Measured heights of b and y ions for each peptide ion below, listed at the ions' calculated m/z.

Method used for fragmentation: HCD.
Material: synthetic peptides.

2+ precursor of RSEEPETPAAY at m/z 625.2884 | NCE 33
(182.081,51%) [y1]
(244.140,1%) [b2]
(253.118,29%) [y2]
(300.143,2%) [b5^2]
(324.155,3%) [y3]
(364.664,3%) [b6^2]
(373.183,5%) [b3]
(415.188,13%) [b7^2]
(421.208,29%) [y4]
(463.714,4%) [b8^2]
(499.233,4%) [b9^2]
(502.226,39%) [b4]
(522.256,3%) [y5]
(599.278,3%) [b5]
(728.321,50%) [b6]
(748.351,1%) [y7]
(829.369,100%) [b7]
(926.421,2%) [b8]
(997.458,45%) [b9]
(1068.496,23%) [b10]

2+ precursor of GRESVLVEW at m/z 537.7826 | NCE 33
(205.097,63%) [y1]
(214.130,1%) [b2]
(334.140,8%) [y2]
(343.172,1%) [b3]
(430.204,2%) [b4]
(529.273,18%) [b5]
(642.357,74%) [b6]
(741.425,87%) [b7]
(870.468,100%) [b8]

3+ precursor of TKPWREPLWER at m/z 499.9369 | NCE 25
(175.119,1%) [y1]
(230.150,7%) [b2]
(304.162,1%) [y2]
(350.692,1%) [y5^2]
(399.716,1%) [b6^2]
(448.243,1%) [b7^2]
(490.241,1%) [y3]
(493.264,1%) [y7^2]
(504.785,1%) [b8^2]
(586.304,1%) [y8^2]
(597.825,1%) [b9^2]
(634.830,100%) [y9^2]
(662.346,1%) [b10^2]
(698.878,1%) [y10^2]
(700.378,1%) [y5]
(798.426,1%) [b6]
(829.420,1%) [y6]

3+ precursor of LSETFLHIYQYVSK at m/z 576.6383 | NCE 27
(147.113,9%) [y1]
(201.123,25%) [b2]
(234.145,15%) [y2]
(312.671,1%) [y5^2]
(330.166,1%) [b3]
(333.213,4%) [y3]
(414.716,1%) [b7^2]
(431.214,1%) [b4]
(450.745,1%) [y7^2]
(496.277,4%) [y4]
(519.274,9%) [y8^2]
(575.816,9%) [y9^2]
(578.282,2%) [b5]
(616.819,1%) [b10^2]
(624.335,3%) [y5]
(649.351,9%) [y10^2]
(691.366,1%) [b6]
(698.351,1%) [b11^2]
(699.874,24%) [y11^2]
(764.396,51%) [y12^2]
(787.398,10%) [y6]
(791.401,1%) [b13^2]
(807.912,100%) [y13^2]
(828.425,3%) [b7]
(900.483,7%) [y7]
(1037.542,8%) [y8]
(1150.625,2%) [y9]
(1297.694,1%) [y10]
(1398.742,1%) [y11]

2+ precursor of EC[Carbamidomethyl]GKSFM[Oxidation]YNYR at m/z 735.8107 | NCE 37
(175.119,100%) [y1]
(290.081,42%) [b2]
(338.182,26%) [y2]
(355.152,17%) [b6^2]
(452.225,27%) [y3]
(615.289,79%) [y4]
(762.324,33%) [y5]
(909.392,28%) [y6]
(996.424,60%) [y7]
(1124.519,21%) [y8]

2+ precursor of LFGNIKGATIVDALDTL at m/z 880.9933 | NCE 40
(132.102,32%) [y1]
(233.150,34%) [y2]
(261.160,96%) [b2]
(318.181,28%) [b3]
(348.177,5%) [y3]
(432.224,100%) [b4]
(451.758,6%) [b9^2]
(508.300,7%) [b10^2]
(545.308,53%) [b5]
(615.348,12%) [b12^2]
(673.403,19%) [b6]
(730.425,15%) [b7]
(746.393,2%) [y7]
(801.462,26%) [b8]
(859.477,3%) [y8]
(902.509,85%) [b9]
(1015.594,44%) [b10]
(1088.583,3%) [y11]
(1114.662,7%) [b11]
(1229.689,15%) [b12]
(1300.726,7%) [b13]

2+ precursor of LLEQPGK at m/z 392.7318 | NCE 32
(147.113,28%) [y1]
(204.134,12%) [y2]
(227.175,9%) [b2]
(301.187,100%) [y3]
(558.288,12%) [y5]
(671.372,12%) [y6]

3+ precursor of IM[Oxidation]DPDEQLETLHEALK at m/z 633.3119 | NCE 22
(147.113,5%) [y1]
(260.197,1%) [y2]
(261.127,24%) [b2]
(299.171,1%) [y5^2]
(331.234,2%) [y3]
(355.713,1%) [y6^2]
(376.154,20%) [b3]
(406.237,2%) [y7^2]
(460.277,3%) [y4]
(470.759,3%) [y8^2]
(527.301,3%) [y9^2]
(588.233,3%) [b5]
(591.330,2%) [y10^2]
(597.336,7%) [y5]
(655.851,4%) [y11^2]
(710.420,3%) [y6]
(713.365,3%) [y12^2]
(717.276,3%) [b6]
(719.830,1%) [b12^2]
(761.891,51%) [y13^2]
(784.351,1%) [b13^2]
(811.467,8%) [y7]
(819.404,100%) [y14^2]
(845.335,8%) [b7]
(876.411,3%) [b15^2]
(892.922,27%) [y15^2]
(940.510,8%) [y8]
(958.419,1%) [b8]
(1053.594,3%) [y9]
(1087.461,1%) [b9]
(1181.652,1%) [y10]

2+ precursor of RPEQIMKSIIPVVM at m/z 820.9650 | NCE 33
(150.058,8%) [y1]
(249.127,45%) [y2]
(445.248,65%) [y4]
(485.761,10%) [b8^2]
(542.303,10%) [b9^2]
(558.332,10%) [y5]
(598.845,7%) [b10^2]
(647.371,14%) [b11^2]
(696.905,20%) [b12^2]
(746.439,19%) [b13^2]
(755.387,27%) [b6]
(883.482,19%) [b7]
(970.514,8%) [b8]
(1083.598,24%) [b9]
(1196.682,100%) [b10]

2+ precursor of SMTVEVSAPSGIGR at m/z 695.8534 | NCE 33
(175.119,7%) [y1]
(219.080,21%) [b2]
(232.140,7%) [y2]
(320.127,26%) [b3]
(345.224,1%) [y3]
(402.246,3%) [y4]
(419.196,6%) [b4]
(489.278,2%) [y5]
(548.238,8%) [b5]
(586.331,67%) [y6]
(647.307,2%) [b6]
(657.368,32%) [y7]
(744.400,100%) [y8]
(843.468,56%) [y9]
(972.511,69%) [y10]
(1071.579,21%) [y11]
(1172.627,12%) [y12]

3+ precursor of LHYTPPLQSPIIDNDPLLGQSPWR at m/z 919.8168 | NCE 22
(175.119,9%) [y1]
(251.150,11%) [b2]
(414.214,9%) [b3]
(458.251,49%) [y3]
(475.758,14%) [b8^2]
(515.261,40%) [b4]
(519.274,12%) [b9^2]
(527.296,92%) [y9^2]
(545.283,54%) [y4]
(567.801,16%) [b10^2]
(624.343,23%) [b11^2]
(673.342,18%) [y5]
(680.885,15%) [b12^2]
(699.344,8%) [y12^2]
(730.363,100%) [y6]
(738.398,10%) [b13^2]
(755.886,8%) [y13^2]
(795.420,7%) [b14^2]
(812.428,7%) [y14^2]
(822.451,11%) [b7]
(843.447,33%) [y7]
(852.933,46%) [b15^2]
(860.954,27%) [y15^2]
(904.471,21%) [y16^2]
(950.509,38%) [b8]
(958.002,25%) [b17^2]
(1014.544,28%) [b18^2]
(1037.542,46%) [b9]
(1053.584,71%) [y9]
(1073.568,13%) [y19^2]
(1122.095,13%) [y20^2]
(1168.611,9%) [y10]
(1247.678,15%) [b11]
(1282.654,11%) [y11]
(1397.681,25%) [y12]
(1510.765,8%) [y13]
(1704.859,10%) [b15]

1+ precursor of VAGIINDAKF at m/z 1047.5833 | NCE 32
(166.086,9%) [y1]
(171.113,11%) [b2]
(228.134,68%) [b3]
(294.181,38%) [y2]
(341.218,100%) [b4]
(365.218,26%) [y3]
(454.302,25%) [b5]
(480.245,22%) [y4]
(594.288,70%) [y5]
(683.372,31%) [b7]
(707.372,41%) [y6]
(754.409,15%) [b8]
(877.478,31%) [y8]
(882.504,11%) [b9]
(948.515,11%) [y9]

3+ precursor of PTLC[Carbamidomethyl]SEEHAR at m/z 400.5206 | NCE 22
(175.119,8%) [y1]
(192.111,9%) [y3^2]
(199.108,19%) [b2]
(246.156,11%) [y2]
(256.632,12%) [y4^2]
(312.192,2%) [b3]
(364.670,4%) [y6^2]
(383.215,19%) [y3]
(444.685,56%) [y7^2]
(472.222,4%) [b4]
(477.703,5%) [b8^2]
(501.227,81%) [y8^2]
(512.258,18%) [y4]
(551.751,100%) [y9^2]
(559.254,4%) [b5]
(641.300,6%) [y5]
(688.297,5%) [b6]
(728.332,23%) [y6]
(817.340,2%) [b7]
(888.363,18%) [y7]